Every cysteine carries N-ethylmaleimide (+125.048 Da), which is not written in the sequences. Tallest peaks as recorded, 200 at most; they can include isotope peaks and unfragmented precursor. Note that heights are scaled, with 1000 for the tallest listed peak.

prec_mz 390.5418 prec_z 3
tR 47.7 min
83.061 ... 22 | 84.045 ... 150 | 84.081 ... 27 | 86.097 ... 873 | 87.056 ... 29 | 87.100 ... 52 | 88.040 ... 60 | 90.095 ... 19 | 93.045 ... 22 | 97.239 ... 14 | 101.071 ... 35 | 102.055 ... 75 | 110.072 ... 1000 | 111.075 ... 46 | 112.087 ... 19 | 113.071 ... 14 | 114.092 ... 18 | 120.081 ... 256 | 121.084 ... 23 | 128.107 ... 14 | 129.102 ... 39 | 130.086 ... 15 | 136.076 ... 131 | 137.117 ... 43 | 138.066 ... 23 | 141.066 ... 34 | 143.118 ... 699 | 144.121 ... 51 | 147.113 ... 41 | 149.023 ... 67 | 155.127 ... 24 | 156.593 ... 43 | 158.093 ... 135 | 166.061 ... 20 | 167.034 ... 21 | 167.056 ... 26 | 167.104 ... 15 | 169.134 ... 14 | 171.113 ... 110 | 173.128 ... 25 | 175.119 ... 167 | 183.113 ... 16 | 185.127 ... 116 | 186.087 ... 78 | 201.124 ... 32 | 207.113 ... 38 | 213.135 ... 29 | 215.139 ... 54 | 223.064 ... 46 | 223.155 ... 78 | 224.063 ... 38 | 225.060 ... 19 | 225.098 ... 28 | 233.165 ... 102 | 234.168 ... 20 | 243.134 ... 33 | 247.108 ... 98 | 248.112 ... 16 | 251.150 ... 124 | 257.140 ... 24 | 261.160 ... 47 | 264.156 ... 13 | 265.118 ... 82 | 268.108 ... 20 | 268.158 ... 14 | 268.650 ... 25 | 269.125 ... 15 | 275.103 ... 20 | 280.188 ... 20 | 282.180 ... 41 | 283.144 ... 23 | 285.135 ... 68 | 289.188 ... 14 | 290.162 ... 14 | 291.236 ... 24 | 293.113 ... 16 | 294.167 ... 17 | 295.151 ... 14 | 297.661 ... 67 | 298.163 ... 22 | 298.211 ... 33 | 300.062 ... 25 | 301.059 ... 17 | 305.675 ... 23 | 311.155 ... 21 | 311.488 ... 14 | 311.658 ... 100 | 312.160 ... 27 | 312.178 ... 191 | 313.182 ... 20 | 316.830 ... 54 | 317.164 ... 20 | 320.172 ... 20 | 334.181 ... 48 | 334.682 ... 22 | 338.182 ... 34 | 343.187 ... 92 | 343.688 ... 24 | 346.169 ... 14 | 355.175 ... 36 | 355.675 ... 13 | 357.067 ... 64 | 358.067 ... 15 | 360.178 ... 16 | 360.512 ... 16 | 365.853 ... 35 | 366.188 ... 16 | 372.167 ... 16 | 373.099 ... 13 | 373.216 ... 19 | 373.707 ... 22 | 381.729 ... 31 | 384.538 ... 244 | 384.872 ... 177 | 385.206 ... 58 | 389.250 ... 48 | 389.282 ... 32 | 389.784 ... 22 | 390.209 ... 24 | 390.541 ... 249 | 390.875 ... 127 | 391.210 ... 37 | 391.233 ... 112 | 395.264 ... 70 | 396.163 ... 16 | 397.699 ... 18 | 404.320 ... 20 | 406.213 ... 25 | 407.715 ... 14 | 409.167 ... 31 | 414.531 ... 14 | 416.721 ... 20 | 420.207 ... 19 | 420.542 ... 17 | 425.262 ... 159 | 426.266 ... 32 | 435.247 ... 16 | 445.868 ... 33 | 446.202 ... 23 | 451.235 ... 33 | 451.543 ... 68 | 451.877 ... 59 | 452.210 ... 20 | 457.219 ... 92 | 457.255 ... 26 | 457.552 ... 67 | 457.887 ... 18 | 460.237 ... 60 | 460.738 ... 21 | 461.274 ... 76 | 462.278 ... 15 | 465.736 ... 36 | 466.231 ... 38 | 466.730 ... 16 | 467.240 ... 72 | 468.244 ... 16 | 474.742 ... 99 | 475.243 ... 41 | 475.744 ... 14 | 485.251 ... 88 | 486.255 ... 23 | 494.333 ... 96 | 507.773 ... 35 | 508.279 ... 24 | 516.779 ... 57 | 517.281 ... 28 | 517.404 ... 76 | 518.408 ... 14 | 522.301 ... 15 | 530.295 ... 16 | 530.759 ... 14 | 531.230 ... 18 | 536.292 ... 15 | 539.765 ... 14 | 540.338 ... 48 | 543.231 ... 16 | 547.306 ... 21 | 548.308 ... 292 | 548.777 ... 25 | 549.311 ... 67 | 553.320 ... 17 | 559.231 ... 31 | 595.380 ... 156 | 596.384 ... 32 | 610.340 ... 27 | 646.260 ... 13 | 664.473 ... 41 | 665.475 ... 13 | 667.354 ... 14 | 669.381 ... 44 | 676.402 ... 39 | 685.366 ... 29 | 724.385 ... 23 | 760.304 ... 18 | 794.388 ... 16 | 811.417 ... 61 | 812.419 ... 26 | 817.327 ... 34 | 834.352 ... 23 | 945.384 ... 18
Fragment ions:
m/z 185.127: y1+ +R(+10)
m/z 298.211: y2+ +I
m/z 461.274: y3+ +Y
m/z 548.308: y4+ +S
m/z 685.366: y5+ +H
m/z 343.187: y5++
m/z 416.721: y6++ +F
m/z 460.237: y7++ +S
m/z 516.779: y8++ +L
m/z 251.150: b2+ +HL
m/z 338.182: b3+ +S
m/z 485.251: b4+ +F
m/z 311.658: b5++ +H
m/z 355.175: b6++ +S
m/z 530.295: y4-H2O+
m/z 667.354: y5-H2O+
m/z 334.181: y5-H2O++
m/z 407.715: y6-H2O++
m/z 451.235: y7-H2O++
m/z 507.773: y8-H2O++
m/z 320.172: b3-H2O+
m/z 467.240: b4-H2O+
m/z 346.169: b6-H2O++
m/z 223.155: a2+
m/z 457.255: a4+
m/z 384.538: prec-H2O+++
m/z 390.541: prec+++
m/z 173.128: int LS-CO
m/z 183.113: int LS-H2O
m/z 201.124: int LS
m/z 225.098: int HS
m/z 257.140: int FH-CO
m/z 285.135: int FH
m/z 372.167: int SFH
m/z 86.097: immonium L/I
m/z 110.072: immonium H
m/z 120.081: immonium F
m/z 136.076: immonium Y
m/z 87.100: immonium L/I isotope
m/z 111.075: immonium H isotope
m/z 121.084: immonium F isotope
m/z 312.160: b5++ isotope
m/z 334.682: y5-H2O++ isotope
m/z 343.688: y5++ isotope
m/z 355.675: b6++ isotope
m/z 384.872: prec-H2O+++ isotope
m/z 385.206: prec-H2O+++ 2nd isotope
m/z 390.875: prec+++ isotope
m/z 391.210: prec+++ 2nd isotope
m/z 460.738: y7++ isotope
m/z 462.278: y3+ isotope
m/z 468.244: b4-H2O+ isotope
m/z 486.255: b4+ isotope
m/z 508.279: y8-H2O++ isotope
m/z 517.281: y8++ isotope
m/z 549.311: y4+ isotope
Peptide call: HLSFHSYIR(+10)
Estimated probability: 99%
Elemental formula: C48[13C]6H78N12[15N]4O13 | Monoisotopic mass: 1168.6017 Da | Precursor error: +1.6 ppm | Intensity explained: 46% | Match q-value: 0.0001 | From protein: Nuclear protein localization protein 4 homolog (Npl4, Q9VBP9) | Residues: 195-203 | Observed mass: 1168.604 Da

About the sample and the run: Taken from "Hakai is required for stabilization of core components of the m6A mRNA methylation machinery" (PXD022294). The sample was prepared from Drosophila melanogaster. Sample details: strain: S2R+; material: cells; silac mix: Hakai knockdown (heavy) vs lacZ control knockdown (light), forward. The proteins had been digested by trypsin. Spectra from Q Exactive Plus, fragmentation method HCD.